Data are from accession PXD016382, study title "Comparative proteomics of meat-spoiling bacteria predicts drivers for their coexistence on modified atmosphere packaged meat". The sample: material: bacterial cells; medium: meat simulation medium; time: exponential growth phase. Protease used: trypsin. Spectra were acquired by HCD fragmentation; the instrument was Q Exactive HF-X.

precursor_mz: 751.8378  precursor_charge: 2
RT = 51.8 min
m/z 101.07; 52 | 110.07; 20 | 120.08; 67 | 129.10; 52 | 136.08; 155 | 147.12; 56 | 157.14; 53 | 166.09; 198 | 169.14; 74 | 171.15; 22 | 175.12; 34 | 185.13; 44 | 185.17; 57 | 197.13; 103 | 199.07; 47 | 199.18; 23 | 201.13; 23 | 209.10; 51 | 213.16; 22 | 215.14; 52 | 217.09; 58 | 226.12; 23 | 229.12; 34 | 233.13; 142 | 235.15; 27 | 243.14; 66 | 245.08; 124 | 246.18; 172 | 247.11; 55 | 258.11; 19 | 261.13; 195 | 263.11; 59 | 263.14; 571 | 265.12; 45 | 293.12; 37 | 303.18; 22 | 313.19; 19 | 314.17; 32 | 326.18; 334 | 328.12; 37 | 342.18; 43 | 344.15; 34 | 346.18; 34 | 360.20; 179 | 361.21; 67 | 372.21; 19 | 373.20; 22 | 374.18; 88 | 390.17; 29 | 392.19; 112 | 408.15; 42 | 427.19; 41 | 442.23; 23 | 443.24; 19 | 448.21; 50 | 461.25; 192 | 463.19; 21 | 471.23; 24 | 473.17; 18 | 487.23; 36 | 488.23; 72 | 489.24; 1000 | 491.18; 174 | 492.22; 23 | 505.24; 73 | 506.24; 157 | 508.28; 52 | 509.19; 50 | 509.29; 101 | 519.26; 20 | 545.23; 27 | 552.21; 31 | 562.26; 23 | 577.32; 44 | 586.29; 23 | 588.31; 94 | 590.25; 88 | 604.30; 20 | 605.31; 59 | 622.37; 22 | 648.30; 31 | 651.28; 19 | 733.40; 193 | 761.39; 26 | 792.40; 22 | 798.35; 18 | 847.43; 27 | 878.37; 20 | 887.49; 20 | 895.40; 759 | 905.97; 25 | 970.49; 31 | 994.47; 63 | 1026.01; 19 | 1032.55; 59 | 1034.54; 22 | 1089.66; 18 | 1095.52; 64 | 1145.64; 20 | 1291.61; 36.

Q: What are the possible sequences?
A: N(deam)EYTVPFVC(cam)GC(cam)R (confidence 99%)

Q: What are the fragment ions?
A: 120.08 Imm-F | 136.08 Imm-Y | 175.12 y1 | 217.09 a2 | 245.08 b2 | 408.15 b3 | 448.21 y7^2 | 461.25 internal YTVP | 491.18 b4-H2O | 509.19 b4 | 552.21 y4 | 590.25 b5-H2O | 651.28 y5 | 798.35 y6 | 878.37 y7-NH3 | 895.40 y7 | 994.47 y8 | 1095.52 y9

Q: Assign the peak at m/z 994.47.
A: At m/z 994.47 the ion is y8, which denotes the last 8 residues (VPFVCGCR), charge 1+.

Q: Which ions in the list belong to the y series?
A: y1, y4, y5, y6, y7, y8 and y9.

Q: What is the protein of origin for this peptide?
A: Pyridoxal 5'-phosphate synthase subunit PdxS (pdxS, A0A1D2KR74, Brochothrix thermosphacta), residues 120 to 131.